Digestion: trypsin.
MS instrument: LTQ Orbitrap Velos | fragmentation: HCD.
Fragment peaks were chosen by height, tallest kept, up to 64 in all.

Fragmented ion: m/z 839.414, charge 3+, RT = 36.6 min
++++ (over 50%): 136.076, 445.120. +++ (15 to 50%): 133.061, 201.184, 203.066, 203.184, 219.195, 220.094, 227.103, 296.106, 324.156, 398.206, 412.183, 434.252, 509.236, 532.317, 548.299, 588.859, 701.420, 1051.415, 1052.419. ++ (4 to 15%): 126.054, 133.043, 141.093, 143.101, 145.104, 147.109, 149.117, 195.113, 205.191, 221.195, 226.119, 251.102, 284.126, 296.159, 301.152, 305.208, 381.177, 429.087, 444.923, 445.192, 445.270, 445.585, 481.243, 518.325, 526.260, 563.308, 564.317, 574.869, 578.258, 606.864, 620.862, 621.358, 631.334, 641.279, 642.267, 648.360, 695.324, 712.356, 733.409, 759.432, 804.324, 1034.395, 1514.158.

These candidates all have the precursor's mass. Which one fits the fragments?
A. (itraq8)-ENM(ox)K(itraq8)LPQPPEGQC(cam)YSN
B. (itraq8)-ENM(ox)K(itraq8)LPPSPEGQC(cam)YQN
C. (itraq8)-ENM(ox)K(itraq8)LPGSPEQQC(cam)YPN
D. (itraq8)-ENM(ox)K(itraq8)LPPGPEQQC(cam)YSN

Option A. The counts of b and y ions that match are 9 for A, 6 for B, 6 for C and 7 for D.

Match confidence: near certain, 99%
Ions assigned: 133.043 [immonium C(cam)] | 133.061 [y1] | 136.076 [immonium Y] | 203.066 [y2-NH3] | 220.094 [y2] | 284.126 [internal-PEG] | 305.208 [whole tag] | 324.156 [internal-PPE] | 381.177 [internal-PPEG] | 412.183 [internal-PEGQ] | 434.252 [b1] | 509.236 [internal-PPEGQ] | 548.299 [b2] | 564.317 [b4++] | 620.862 [b5++] | 621.358 [b5++ isotope] | 631.334 [b3-CH4SO] | 695.324 [b3] | 733.409 [b7++] | 1034.395 [y9-NH3] | 1051.415 [y9] | 1052.419 [y9 isotope]